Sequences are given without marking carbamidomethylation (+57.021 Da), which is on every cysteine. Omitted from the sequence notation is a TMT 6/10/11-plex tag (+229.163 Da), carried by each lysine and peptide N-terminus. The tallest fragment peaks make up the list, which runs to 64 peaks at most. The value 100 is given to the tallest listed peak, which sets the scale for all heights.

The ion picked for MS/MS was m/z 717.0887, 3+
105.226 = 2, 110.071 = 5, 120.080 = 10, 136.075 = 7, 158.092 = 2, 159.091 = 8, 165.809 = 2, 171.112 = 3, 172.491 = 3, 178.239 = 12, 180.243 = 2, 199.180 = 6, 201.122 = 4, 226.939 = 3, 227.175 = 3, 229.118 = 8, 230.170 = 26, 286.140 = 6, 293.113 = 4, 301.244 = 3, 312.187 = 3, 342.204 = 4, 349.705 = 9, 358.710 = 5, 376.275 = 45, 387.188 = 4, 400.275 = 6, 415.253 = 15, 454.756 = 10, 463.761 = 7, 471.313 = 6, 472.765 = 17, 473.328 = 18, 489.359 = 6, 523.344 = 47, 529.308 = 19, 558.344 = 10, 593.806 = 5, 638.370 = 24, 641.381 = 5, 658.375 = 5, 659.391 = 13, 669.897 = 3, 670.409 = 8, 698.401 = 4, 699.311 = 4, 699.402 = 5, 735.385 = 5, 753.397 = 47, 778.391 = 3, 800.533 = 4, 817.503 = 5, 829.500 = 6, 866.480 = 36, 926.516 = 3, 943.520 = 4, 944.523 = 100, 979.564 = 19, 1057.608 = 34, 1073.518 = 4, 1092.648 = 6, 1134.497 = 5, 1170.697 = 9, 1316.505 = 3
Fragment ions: imm(F) at 120.080 | internal-GI at 171.112 | internal-LL-CO at 199.180 | internal-ID-CO at 201.122 | internal-LL at 227.175 | internal-ID at 229.118 | intact tag at 230.170 | internal-GID at 286.140 | a1 at 301.244 | internal-IDL at 342.204 | y1 at 376.275 | internal-TGID at 387.188 | b2 at 400.275 | b3 at 471.313 | y2 at 523.344 | b4 at 558.344 | y3 at 638.370 | b5-H2O at 641.381 | b5 at 659.391 | b6-H2O at 698.401 | y4-H2O at 735.385 | y4 at 753.397 | b7 at 829.500 | y5 at 866.480 | b8-H2O at 926.516 | b8 at 944.523 | y6 at 979.564 | b9 at 1057.608 | y7 at 1092.648 | b10 at 1170.697
Peptide candidates:
- VAASTGIDLLLLDDFK	near certain
Modifications: only the fixed ones | Formula: C93[13C]8H167N19[15N]2O29 | Theoretical neutral mass: 2148.2448 Da | Precursor mass error: -0.2 ppm | Explained intensity: 70% | Bond coverage: 13 of 15 | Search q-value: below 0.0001 | Species: Felis catus | Residues whose order the peaks leave open: V1-A2, G6-I7

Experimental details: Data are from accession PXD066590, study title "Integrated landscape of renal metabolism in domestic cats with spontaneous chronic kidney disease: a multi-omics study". The origin of the sample is Felis catus. Sample details: material: kidney medulla. Digested with trypsin. Measured on Orbitrap Fusion Lumos.